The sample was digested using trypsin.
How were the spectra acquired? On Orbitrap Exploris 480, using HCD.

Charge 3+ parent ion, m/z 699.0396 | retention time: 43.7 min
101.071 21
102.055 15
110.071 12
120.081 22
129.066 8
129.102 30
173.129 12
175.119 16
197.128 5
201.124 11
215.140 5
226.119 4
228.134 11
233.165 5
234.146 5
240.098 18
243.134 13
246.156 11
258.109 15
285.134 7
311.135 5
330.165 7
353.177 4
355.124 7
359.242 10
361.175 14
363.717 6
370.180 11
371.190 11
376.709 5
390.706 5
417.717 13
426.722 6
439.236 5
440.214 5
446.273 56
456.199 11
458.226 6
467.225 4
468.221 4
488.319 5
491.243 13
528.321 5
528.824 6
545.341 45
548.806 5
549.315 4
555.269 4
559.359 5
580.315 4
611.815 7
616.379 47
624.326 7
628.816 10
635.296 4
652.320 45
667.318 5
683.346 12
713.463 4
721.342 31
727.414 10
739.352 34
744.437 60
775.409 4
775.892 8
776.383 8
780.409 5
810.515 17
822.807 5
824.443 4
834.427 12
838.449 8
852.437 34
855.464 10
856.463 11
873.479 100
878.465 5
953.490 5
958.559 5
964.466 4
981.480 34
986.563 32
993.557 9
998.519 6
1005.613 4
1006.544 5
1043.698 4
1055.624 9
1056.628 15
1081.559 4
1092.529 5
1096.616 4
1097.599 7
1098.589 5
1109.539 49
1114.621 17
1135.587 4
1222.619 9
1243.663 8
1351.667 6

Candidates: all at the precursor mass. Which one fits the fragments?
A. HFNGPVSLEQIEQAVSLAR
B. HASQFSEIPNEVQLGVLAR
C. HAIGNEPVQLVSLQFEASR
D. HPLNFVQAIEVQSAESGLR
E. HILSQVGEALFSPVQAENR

It is A, HFNGPVSLEQIEQAVSLAR. How many b and y ions does each candidate match? 25 for A, 3 for B, 1 for C, 1 for D and 1 for E.

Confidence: secure, 99%
Peaks accounted for: 101.071 (imm Q) | 102.055 (imm E) | 110.071 (imm H) | 120.081 (imm F) | 173.129 (internal-SL-CO) | 175.119 (y1) | 197.128 (internal-PV) | 201.124 (internal-SL) | 215.140 (internal-LE-CO) | 240.098 (internal-EQ-H2O) | 243.134 (internal-LE) | 246.156 (y2) | 258.109 (internal-EQ) | 285.134 (b2) | 330.165 (internal-SLE) | 359.242 (y3) | 361.175 (b7-H2O++) | 363.717 (y7-H2O++) | 370.180 (b7++) | 371.190 (internal-LEQ) | 417.717 (b8-H2O++) | 426.722 (b8++) | 446.273 (y4) | 456.199 (b4) | 458.226 (internal-SLEQ) | 491.243 (b9++) | 545.341 (y5) | 548.806 (y10-H2O++) | 555.269 (b10++) | 611.815 (b11++) | 616.379 (y6) | 624.326 (a6) | 635.296 (b6-NH3) | 652.320 (b6) | 721.342 (b7-H2O) | 727.414 (y7-NH3) | 739.352 (b7) | 744.437 (y7) | 824.443 (a8) | 834.427 (b8-H2O) | 852.437 (b8) | 855.464 (y8-H2O) | 873.479 (y8) | 953.490 (a9) | 981.480 (b9) | 986.563 (y9) | 1096.616 (y10-H2O) | 1097.599 (y10-NH3) | 1109.539 (b10) | 1114.621 (y10) | 1222.619 (b11) | 1243.663 (y11) | 1351.667 (b12)